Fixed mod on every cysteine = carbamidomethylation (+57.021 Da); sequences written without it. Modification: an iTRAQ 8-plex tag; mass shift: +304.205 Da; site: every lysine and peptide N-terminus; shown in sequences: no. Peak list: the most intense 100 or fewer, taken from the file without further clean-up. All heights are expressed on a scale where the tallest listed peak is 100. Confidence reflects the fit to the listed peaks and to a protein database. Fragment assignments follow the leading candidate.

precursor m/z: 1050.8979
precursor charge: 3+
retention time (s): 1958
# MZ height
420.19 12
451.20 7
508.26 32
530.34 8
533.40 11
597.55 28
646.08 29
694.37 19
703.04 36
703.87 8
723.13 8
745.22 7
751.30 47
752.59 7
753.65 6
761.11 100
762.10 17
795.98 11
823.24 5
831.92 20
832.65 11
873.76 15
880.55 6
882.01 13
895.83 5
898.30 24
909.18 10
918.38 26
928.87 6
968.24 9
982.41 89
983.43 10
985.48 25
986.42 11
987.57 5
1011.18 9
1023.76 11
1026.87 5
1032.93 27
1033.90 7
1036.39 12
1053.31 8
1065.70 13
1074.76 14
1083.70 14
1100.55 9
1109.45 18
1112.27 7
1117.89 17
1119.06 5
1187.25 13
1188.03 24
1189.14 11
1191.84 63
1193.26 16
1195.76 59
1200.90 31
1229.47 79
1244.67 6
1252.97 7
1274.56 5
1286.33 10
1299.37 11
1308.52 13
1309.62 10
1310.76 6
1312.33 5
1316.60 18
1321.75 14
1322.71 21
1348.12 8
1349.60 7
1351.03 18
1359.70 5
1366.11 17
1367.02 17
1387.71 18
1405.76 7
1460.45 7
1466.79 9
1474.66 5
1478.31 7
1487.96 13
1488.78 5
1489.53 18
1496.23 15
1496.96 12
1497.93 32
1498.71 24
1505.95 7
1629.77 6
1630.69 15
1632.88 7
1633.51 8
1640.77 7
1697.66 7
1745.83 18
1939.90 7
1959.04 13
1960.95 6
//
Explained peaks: 451.20 is y1, 508.26 is y2, 751.30 is y4, 898.30 is y5, 985.48 is y6, 1316.60 is y9, 1630.69 is y13, 1745.83 is y14, 1195.76 is y17++, 1252.97 is y18++, 1366.11 is y20++, 420.19 is b1, 533.40 is b2, 597.55 is b5++, 1405.76 is b7, 703.04 is b7++, 831.92 is b10++, 918.38 is b12++, 982.41 is b13++, 1032.93 is b14++, 1083.70 is b15++, 1200.90 is b17++, 1229.47 is b18++, 1351.03 is b20++, 880.55 is y5-H2O, 1939.90 is y16-H2O, 909.18 is b12-H2O++, 1074.76 is b15-H2O++, 1191.84 is b17-H2O++, 694.37 is y3 or y10++, 761.11 is b8++ or b4, 1387.71 is y10 or b7-H2O, 986.42 is y6 isotope
Top candidate: DLIDKPDDAATAETTSFGWGK - very high
Modified residues: only the fixed ones
Chemical formula: C119[13C]21H220N33[15N]3O45
Mass error: +2.2 ppm
Intensity explained: 56%
Backbone bonds with an ion: 17 of 20
Organism: Saccharomyces cerevisiae

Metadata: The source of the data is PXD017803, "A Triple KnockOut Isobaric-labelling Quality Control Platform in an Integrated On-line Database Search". The analysed material came from Saccharomyces cerevisiae. The peptides result from digestion with trypsin. Spectra were acquired by CID fragmentation. The fragment scans are low resolution (about ±0.5 m/z).